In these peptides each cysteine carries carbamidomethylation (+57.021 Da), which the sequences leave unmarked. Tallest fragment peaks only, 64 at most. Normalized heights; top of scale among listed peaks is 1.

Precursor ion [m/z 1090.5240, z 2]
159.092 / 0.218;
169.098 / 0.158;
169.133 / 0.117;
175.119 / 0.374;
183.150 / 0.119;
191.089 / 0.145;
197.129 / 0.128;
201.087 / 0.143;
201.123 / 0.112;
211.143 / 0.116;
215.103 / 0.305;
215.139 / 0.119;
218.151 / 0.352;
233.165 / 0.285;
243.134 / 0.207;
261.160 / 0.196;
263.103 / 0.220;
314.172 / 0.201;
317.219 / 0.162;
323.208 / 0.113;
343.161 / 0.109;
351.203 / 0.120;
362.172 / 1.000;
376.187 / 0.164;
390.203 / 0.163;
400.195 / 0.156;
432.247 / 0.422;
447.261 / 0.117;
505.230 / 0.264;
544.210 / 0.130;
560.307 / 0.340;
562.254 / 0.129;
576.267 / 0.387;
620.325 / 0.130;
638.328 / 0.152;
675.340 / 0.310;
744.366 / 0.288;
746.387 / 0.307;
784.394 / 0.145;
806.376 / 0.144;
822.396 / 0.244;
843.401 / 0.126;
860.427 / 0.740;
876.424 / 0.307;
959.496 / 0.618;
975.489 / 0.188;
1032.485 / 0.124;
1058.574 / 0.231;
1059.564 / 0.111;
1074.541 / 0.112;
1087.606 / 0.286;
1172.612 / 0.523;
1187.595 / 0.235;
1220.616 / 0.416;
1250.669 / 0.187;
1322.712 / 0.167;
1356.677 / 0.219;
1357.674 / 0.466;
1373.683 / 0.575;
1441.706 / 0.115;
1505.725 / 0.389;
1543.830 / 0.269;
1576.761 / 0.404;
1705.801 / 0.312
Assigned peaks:
159.092 Imm-W
201.087 internal EA
201.123 y2-NH3
215.103 b2
215.139 internal IE-CO
218.151 y2
233.165 internal FI-CO
243.134 internal IE
261.160 internal FI
263.103 internal DF
314.172 internal IEA
317.219 y3
343.161 internal QDV
362.172 b3
376.187 internal DFI
390.203 internal FIE
432.247 y4
505.230 internal DFIE
560.307 y5
675.340 b6
744.366 y12-H2O²⁺
746.387 y6
843.401 y7-NH3
860.427 y7
959.496 y8
1032.485 y17-NH3²⁺
1058.574 y9
1172.612 y10
1505.725 y12
1576.761 y13
1705.801 y14
Putative peptide: VDFIEAM[Oxidation]WNVVNWQDVAK (65%) or VDFIEAMW[Oxidation]NVVNWQDVAK (30%)
Protein: Superoxide dismutase (sodF1, A0ABY3Z643); Residues: 180-197; Species: Streptomyces rimosus; Observed mass: 2179.033 Da

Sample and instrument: The sample originates from Streptomyces rimosus subsp. rimosus. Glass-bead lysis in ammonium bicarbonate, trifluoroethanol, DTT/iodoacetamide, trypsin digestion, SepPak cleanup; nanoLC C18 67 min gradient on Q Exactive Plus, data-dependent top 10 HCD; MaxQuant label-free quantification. Sample details: material: cells. Protein cleavage by trypsin. The peak lists were processed by MaxQuant, which moves fragments of known charge to their 1+ m/z.